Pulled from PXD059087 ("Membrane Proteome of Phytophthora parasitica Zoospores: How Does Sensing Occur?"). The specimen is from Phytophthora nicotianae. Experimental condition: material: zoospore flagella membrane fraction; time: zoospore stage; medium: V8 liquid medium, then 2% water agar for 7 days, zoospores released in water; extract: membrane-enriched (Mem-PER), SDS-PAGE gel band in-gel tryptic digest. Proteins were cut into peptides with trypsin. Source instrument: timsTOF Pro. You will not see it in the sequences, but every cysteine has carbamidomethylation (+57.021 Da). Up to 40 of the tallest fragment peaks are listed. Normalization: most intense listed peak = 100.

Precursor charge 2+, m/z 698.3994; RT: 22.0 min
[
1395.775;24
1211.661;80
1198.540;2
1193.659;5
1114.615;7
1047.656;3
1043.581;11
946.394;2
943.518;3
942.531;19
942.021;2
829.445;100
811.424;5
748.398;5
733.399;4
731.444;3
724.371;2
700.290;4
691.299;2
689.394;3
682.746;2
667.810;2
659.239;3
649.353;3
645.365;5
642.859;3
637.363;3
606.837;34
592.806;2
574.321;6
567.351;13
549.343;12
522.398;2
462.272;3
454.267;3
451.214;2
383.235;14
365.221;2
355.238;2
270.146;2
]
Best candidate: LAPATLPSAPVSGSK
Probability: 99%
Share of listed intensity explained: 68%
Peptide ends: one end was not made by the enzyme
Order taken from the database: L1-A2, P7-S8, P10-K15
Fragment annotation: 574.321 is y6; 645.365 is y7; 829.445 is y9; 942.531 is y10; 1043.581 is y11; 1114.615 is y12; 1211.661 is y13; 454.267 is b5; 567.351 is b6; 811.424 is y9-H2O; 1193.659 is y13-H2O; 549.343 is b6-H2O; 689.394 is parent-H2O(2+); 270.146 is internal-PAT